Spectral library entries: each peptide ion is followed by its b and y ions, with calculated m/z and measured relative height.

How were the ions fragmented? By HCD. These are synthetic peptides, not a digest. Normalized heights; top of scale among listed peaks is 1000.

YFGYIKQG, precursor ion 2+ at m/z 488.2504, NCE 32
mz = 204.098; I = 310; id = y2
mz = 311.139; I = 350; id = b2
mz = 332.193; I = 1000; id = y3
mz = 368.160; I = 620; id = b3
mz = 406.719; I = 20; id = y7²⁺
mz = 445.277; I = 320; id = y4
mz = 531.224; I = 30; id = b4
mz = 608.340; I = 110; id = y5
mz = 644.308; I = 10; id = b5
mz = 665.362; I = 830; id = y6
mz = 812.430; I = 260; id = y7

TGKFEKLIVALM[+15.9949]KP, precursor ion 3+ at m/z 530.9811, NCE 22
mz = 116.071; I = 710; id = y1
mz = 159.076; I = 30; id = b2
mz = 244.166; I = 50; id = y2
mz = 287.171; I = 50; id = b3
mz = 288.165; I = 30; id = y5²⁺
mz = 337.699; I = 160; id = y6²⁺
mz = 346.192; I = 70; id = b6²⁺
mz = 391.201; I = 80; id = y3
mz = 394.241; I = 130; id = y7²⁺
mz = 402.734; I = 260; id = b7²⁺
mz = 434.240; I = 40; id = b4
mz = 450.783; I = 90; id = y8²⁺
mz = 459.276; I = 990; id = b8²⁺
mz = 504.285; I = 240; id = y4
mz = 508.811; I = 490; id = b9²⁺
mz = 514.830; I = 30; id = y9²⁺
mz = 544.329; I = 300; id = b10²⁺
mz = 563.282; I = 110; id = b5
mz = 575.322; I = 560; id = y5
mz = 579.352; I = 50; id = y10²⁺
mz = 600.871; I = 110; id = b11²⁺
mz = 652.886; I = 220; id = y11²⁺
mz = 674.391; I = 850; id = y6
mz = 691.377; I = 120; id = b6
mz = 716.933; I = 50; id = y12²⁺
mz = 738.436; I = 1000; id = b13²⁺
mz = 787.475; I = 140; id = y7
mz = 804.461; I = 120; id = b7
mz = 900.559; I = 30; id = y8
mz = 917.545; I = 90; id = b8
mz = 1016.614; I = 40; id = b9
mz = 1200.735; I = 40; id = b11

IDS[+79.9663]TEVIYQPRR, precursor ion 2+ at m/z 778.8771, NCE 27
mz = 175.119; I = 300; id = y1
mz = 416.743; I = 170; id = y6²⁺
mz = 428.273; I = 600; id = y3
mz = 466.277; I = 330; id = y7²⁺
mz = 530.799; I = 220; id = y8²⁺
mz = 556.331; I = 220; id = y4
mz = 581.322; I = 1000; id = y9²⁺
mz = 626.207; I = 170; id = b5
mz = 664.822; I = 730; id = y10²⁺
mz = 719.395; I = 490; id = y5
mz = 725.275; I = 90; id = b6
mz = 832.479; I = 360; id = y6
mz = 838.359; I = 120; id = b7
mz = 931.547; I = 110; id = y7